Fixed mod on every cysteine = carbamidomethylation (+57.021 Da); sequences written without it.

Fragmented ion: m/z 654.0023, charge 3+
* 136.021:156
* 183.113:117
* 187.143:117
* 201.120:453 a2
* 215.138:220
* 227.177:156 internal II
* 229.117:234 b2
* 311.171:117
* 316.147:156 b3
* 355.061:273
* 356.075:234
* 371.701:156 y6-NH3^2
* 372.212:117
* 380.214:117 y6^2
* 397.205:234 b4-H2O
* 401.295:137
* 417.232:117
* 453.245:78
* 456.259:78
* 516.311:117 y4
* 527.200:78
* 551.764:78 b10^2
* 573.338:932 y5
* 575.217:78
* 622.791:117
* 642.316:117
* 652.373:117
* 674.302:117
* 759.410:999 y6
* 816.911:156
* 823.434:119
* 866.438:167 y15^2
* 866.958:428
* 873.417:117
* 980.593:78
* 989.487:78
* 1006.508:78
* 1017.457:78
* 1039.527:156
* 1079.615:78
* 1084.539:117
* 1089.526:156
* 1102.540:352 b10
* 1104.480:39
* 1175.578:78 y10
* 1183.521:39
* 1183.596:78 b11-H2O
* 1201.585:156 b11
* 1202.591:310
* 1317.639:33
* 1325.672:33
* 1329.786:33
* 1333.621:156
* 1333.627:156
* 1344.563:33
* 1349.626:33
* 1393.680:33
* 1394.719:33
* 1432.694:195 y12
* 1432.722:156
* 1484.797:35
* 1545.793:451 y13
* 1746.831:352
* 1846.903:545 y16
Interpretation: IDSVIEKDSDVWGDIIR
How sure: 0.99
Other possibilities: -
Modified residues: none | Elemental formula: C86H138N22O30 | Calculated monoisotopic mass: 1958.9949 Da | Precursor mass error: -5.0 ppm | Bonds covered: 10 of 16 | Observed mass: 1958.985 Da

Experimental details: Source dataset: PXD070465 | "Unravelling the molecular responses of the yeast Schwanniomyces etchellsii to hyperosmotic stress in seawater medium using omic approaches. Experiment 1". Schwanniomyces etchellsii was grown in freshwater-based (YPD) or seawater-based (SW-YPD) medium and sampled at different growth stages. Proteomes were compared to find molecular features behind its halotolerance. Recorded for this sample: organism: Schwanniomyces etchellsii; strain: CECT 11406; material: yeast cells. The digest was prepared with trypsin. Tandem mass spectra were obtained on TripleTOF 6600+.